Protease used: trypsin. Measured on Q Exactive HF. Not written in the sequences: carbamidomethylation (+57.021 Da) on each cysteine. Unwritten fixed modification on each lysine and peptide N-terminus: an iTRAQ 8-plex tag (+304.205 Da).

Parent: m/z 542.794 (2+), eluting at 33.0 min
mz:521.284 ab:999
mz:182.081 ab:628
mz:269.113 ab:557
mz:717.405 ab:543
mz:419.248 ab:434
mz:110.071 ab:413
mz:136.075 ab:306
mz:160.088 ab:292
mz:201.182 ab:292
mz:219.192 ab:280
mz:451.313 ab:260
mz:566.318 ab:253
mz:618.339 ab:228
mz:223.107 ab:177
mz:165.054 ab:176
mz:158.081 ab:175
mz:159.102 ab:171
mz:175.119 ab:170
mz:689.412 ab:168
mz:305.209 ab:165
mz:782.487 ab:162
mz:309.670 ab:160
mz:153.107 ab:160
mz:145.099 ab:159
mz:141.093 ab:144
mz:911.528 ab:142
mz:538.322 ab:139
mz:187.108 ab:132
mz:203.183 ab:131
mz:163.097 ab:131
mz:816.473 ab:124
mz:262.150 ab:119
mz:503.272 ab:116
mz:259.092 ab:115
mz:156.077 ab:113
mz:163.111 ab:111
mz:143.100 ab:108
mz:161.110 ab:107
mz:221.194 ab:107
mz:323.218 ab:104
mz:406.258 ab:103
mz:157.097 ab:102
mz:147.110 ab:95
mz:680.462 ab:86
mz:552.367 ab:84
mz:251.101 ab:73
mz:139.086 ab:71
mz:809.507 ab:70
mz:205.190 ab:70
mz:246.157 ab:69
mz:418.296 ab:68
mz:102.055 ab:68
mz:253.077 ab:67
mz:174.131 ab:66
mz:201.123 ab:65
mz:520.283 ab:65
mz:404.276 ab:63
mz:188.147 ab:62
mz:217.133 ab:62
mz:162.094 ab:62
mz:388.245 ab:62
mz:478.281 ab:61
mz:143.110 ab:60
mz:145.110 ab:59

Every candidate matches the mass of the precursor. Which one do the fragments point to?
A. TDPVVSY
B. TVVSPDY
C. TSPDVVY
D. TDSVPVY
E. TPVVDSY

Answer: A
b and y ions matched to peaks: 7 for A, 2 for B, 2 for C, 3 for D and 4 for E.

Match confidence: firm, 99%
Fragment matches: 136.075 imm Y, 182.081 y1, 251.101 y2-H2O, 269.113 y2, 305.209 cleaved tag, 406.258 b1, 503.272 b2-H2O, 521.284 b2, 618.339 b3, 689.412 a4, 717.405 b4, 816.473 b5